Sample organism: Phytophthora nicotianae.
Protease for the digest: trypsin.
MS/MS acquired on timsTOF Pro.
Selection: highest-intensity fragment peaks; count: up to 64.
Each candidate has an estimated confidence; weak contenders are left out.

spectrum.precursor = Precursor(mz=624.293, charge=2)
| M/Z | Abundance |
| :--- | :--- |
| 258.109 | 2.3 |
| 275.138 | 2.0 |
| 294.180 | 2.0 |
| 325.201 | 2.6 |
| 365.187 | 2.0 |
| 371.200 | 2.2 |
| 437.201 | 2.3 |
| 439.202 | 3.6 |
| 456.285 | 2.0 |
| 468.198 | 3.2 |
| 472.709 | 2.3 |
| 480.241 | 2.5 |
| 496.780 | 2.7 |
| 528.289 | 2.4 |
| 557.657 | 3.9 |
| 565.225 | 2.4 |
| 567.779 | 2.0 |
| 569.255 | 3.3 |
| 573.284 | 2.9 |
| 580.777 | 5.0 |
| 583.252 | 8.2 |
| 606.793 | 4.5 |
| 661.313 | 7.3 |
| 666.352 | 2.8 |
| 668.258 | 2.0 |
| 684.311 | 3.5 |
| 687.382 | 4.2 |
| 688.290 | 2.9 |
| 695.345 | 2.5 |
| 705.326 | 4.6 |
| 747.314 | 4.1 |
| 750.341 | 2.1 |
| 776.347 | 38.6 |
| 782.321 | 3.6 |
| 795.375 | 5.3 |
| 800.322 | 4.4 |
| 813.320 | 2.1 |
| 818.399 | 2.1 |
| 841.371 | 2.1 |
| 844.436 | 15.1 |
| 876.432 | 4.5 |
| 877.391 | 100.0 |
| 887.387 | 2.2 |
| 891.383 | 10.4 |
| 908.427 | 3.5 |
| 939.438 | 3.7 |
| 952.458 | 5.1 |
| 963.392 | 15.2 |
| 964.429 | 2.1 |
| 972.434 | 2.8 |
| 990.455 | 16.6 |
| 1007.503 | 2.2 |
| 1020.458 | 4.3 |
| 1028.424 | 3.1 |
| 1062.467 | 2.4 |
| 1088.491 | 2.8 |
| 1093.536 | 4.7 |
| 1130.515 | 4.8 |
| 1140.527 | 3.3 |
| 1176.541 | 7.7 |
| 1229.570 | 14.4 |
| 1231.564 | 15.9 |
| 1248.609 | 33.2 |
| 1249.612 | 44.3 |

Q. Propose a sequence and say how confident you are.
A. AGELTN[Deamidated]DEIER (firm, 98%)

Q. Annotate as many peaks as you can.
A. b3 at 258.109 | y7++ at 439.202 | b6-H2O at 569.255 | y5 at 661.313 | y6 at 776.347 | b8-H2O at 813.320 | y7 at 877.391 | y8 at 990.455 | y10 at 1176.541

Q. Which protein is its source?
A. 40S ribosomal protein S18 (AM587_10004270, A0A0W8BZL3), residues 63 to 73; the same sequence is also encoded elsewhere (other genes: 1).

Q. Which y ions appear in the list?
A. y5, y6, y7, y8 and y10.

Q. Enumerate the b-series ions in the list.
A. b3.

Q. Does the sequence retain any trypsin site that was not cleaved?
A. None.